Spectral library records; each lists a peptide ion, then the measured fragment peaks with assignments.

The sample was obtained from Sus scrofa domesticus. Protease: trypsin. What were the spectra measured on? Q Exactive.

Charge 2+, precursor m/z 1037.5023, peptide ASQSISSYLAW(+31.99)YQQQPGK
101.071 : 0.39 "immonium Q"
110.072 : 0.25
120.081 : 0.40
126.055 : 0.09
129.102 : 0.42 "y_1-H2O"
130.086 : 0.10 "y_1-NH3"
136.076 : 0.32 "immonium Y"
138.055 : 0.25
147.113 : 0.21 "y_1"
159.076 : 0.11 "b_2"
168.066 : 0.09
173.128 : 0.08 "internal SI-CO"
175.119 : 0.11
183.113 : 0.07 "internal SI-H2O"
186.124 : 0.08 "y_2-H2O"
198.087 : 0.20 "internal SQ-H2O"
199.071 : 0.07
201.123 : 0.13 "internal SI"
204.086 : 0.14
204.134 : 0.21 "y_2"
216.097 : 0.20 "internal SQ"
226.120 : 0.09 "internal QP"
226.155 : 0.10
237.124 : 0.10
244.166 : 0.09
254.149 : 0.10
257.124 : 0.17 "internal QQ"
267.149 : 0.17
269.124 : 0.11 "b_3-H2O"
283.176 : 0.09 "y_3-H2O"
285.119 : 0.10
287.135 : 0.09 "b_3"
290.114 : 0.07 "internal AW(+31.99)"
292.129 : 0.08 "internal YQ"
295.143 : 0.13
301.186 : 1.00 "y_3"
311.172 : 0.09
320.123 : 0.10
356.156 : 0.55 "b_4-H2O"
374.166 : 0.24 "b_4"
411.234 : 0.13 "y_4-H2O"
412.219 : 0.26 "y_4-NH3"
429.247 : 0.12 "y_4"
441.244 : 0.08
451.225 : 0.09
469.241 : 0.15 "b_5-H2O"
502.229 : 0.07
520.241 : 0.08
522.257 : 0.08
540.276 : 0.11 "y_5-NH3"
557.302 : 0.15 "y_5"
662.322 : 0.16
668.346 : 0.13
685.355 : 0.09 "y_6"
766.313 : 0.08
837.345 : 0.08
848.422 : 0.13 "y_7"
968.457 : 0.08
1066.508 : 0.14 "y_8"
1137.532 : 0.27 "y_9"
1250.617 : 0.16 "y_10"
1413.651 : 0.08
1500.680 : 0.11 "b_13-NH3"
1587.745 : 0.26 "y_13"
How sure: 90%

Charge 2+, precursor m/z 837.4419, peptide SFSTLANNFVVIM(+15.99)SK
101.071 : 0.06
110.072 : 0.21
120.081 : 0.44 "immonium F"
129.102 : 0.21 "y_1-H2O"
130.086 : 0.06 "y_1-NH3"
136.075 : 0.15
147.113 : 0.11 "y_1"
171.076 : 0.16 "internal ST-H2O"
171.113 : 0.05
175.119 : 0.08
187.144 : 0.13 "internal TL-CO"
189.087 : 0.07 "internal ST"
199.180 : 0.06
201.123 : 0.06
207.113 : 1.00 "a_2"
215.139 : 0.10 "internal TL"
229.093 : 0.06 "internal NN"
234.145 : 0.24 "y_2"
235.107 : 0.65 "b_2"
261.126 : 0.07 "internal IM(+15.99)"
275.175 : 0.06
284.160 : 0.17 "internal STL-H2O"
300.131 : 0.09 "internal ANN"
302.169 : 0.05 "internal STL"
303.171 : 0.09
304.129 : 0.24 "b_3-H2O"
317.182 : 0.16 "y_3-CH4SO"
318.145 : 0.07
322.140 : 0.09 "b_3"
330.181 : 0.06
361.187 : 0.06 "internal NFV"
376.161 : 0.13 "internal NNF"
381.180 : 0.59 "y_3"
387.166 : 0.29
405.176 : 0.33 "b_4-H2O"
430.265 : 0.27 "y_4-CH4SO"
447.193 : 0.07
458.201 : 0.06
460.255 : 0.06 "internal NFVV"
475.229 : 0.11 "internal NNFV"
494.264 : 0.54 "y_4"
500.250 : 0.12
508.277 : 0.06
518.263 : 0.09 "b_5-H2O"
529.241 : 0.06
529.332 : 0.23 "y_5-CH4SO"
546.265 : 0.08
574.297 : 0.07
593.332 : 0.44 "y_5"
628.304 : 0.06
628.400 : 0.14 "y_6-CH4SO"
645.334 : 0.06
692.402 : 0.20 "y_6"
741.391 : 0.05
775.473 : 0.08 "y_7-CH4SO"
839.470 : 0.14 "y_7"
889.524 : 0.06
953.513 : 0.09 "y_8"
1003.558 : 0.16 "y_9-CH4SO"
1067.556 : 0.16 "y_9"
1074.592 : 0.26 "y_10-CH4SO"
1138.591 : 0.26 "y_10"
1187.693 : 0.07
1251.676 : 0.06 "y_11"
How sure: 90%